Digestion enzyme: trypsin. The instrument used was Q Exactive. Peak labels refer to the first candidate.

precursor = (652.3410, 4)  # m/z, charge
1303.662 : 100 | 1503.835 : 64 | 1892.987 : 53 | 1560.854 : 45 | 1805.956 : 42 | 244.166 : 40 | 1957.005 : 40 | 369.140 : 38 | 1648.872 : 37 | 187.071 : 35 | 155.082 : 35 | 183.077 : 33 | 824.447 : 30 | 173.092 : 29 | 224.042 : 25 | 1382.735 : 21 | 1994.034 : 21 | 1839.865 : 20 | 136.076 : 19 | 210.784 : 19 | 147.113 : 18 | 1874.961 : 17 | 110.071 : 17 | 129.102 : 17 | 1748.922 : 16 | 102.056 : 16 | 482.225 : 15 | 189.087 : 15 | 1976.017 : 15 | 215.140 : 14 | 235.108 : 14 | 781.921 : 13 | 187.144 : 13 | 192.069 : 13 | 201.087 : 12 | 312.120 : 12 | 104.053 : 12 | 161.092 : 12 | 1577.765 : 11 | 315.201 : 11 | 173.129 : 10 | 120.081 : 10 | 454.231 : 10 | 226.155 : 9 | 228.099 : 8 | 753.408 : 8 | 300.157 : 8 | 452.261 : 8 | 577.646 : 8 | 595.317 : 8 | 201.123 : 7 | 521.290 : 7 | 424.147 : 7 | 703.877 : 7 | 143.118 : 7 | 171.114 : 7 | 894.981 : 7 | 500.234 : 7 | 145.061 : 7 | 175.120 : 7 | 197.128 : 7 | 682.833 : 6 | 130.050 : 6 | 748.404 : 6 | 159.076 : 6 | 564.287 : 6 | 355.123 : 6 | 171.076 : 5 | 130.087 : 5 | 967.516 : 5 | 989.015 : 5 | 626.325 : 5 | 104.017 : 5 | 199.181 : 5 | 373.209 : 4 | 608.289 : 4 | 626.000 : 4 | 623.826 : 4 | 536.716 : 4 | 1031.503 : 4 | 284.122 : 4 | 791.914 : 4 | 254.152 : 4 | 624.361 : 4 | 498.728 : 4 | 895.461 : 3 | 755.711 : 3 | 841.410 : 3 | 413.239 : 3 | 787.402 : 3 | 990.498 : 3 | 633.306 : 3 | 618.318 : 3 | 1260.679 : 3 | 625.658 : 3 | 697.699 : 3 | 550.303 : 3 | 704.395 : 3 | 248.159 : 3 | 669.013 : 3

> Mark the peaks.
{"y1": 147.113, "y2": 244.166, "y3": 315.201, "y4": 452.261, "y13": 1503.835, "y14": 1560.854, "y15²⁺": 824.447, "y16": 1748.922, "y17": 1805.956, "y18": 1892.987, "y19": 1994.034, "b2": 201.087, "b5": 500.234, "y1-H2O": 129.102, "y1-NH3": 130.087, "y2-H2O": 226.155, "y5-NH3": 564.287, "y17-NH3²⁺": 894.981, "y18-H2O": 1874.961, "y19-H2O": 1976.017, "y19-NH3²⁺": 989.015, "b2-H2O": 183.077, "b3-H2O": 312.120, "b4-H2O": 369.140, "b5-H2O": 482.225, "b6-H2O": 595.317, "a1": 102.056, "a2": 173.092, "internal GL-CO": 143.118, "internal SG": 145.061, "internal GP": 155.082, "internal GT": 159.076, "internal TS-CO": 161.092, "internal TS-H2O": 171.076, "internal GL": 171.114, "internal SI-CO": 173.129, "internal EG": 187.071, "internal LT-CO": 187.144, "internal TS": 189.087, "internal LT-H2O": 197.128, "internal SI": 201.123, "internal LT": 215.140, "internal EGL": 300.157, "internal EGLL": 413.239, "imm. H": 110.071}

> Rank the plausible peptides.
EAEGLLTSGTSGPSINRELLEHAPK, 99%

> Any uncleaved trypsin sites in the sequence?
Total missed: 1 (after R17).

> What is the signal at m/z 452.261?
The identity of the m/z 452.261 peak is y4: the last 4 residues (HAPK), charge 1+.

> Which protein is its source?
Probable 2-ketogluconate reductase (yvcT, O32264), residues 45 to 69.

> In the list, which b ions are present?
b2 and b5.